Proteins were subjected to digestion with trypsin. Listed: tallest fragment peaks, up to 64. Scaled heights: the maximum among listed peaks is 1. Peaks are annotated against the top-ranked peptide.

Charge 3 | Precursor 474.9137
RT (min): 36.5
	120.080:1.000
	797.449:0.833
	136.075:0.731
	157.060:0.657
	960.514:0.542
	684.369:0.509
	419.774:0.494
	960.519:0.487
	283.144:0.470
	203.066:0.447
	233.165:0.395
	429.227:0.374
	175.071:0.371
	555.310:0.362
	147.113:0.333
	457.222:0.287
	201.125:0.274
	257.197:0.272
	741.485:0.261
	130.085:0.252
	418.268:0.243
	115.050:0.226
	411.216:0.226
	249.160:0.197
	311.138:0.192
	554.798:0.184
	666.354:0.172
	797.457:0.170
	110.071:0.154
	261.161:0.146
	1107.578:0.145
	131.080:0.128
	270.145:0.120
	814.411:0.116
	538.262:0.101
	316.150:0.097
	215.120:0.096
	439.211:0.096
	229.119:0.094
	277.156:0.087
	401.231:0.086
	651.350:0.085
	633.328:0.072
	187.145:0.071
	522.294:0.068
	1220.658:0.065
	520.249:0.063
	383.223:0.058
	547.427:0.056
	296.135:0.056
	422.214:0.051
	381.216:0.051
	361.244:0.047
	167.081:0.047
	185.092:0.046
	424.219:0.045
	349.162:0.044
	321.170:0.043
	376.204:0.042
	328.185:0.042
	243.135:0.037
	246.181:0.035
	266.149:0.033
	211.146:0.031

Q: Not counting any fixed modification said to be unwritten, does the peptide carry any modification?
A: The answer is no.

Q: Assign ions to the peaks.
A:
147.113: y1+
361.244: y3+
418.268: y4+
684.369: y6+
797.449: y7+
960.514: y8+
1107.578: y9+
1220.658: y10+
203.066: b2+
316.150: b3+
130.085: y1-NH3+
201.125: y4-NH3++
666.354: y6-H2O+
175.071: a2+
229.119: int(DL)
233.165: int(LF-CO)
243.135: int(LE)
249.160: int(YL-CO)
261.161: int(LF)
277.156: int(YL)
283.144: int(FY-CO)
296.135: int(HGT)
311.138: int(FY)
110.071: imm(H)
120.080: imm(F)
136.075: imm(Y)

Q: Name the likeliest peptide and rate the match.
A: SDLFYLEHGTLK
ID confidence: 0.99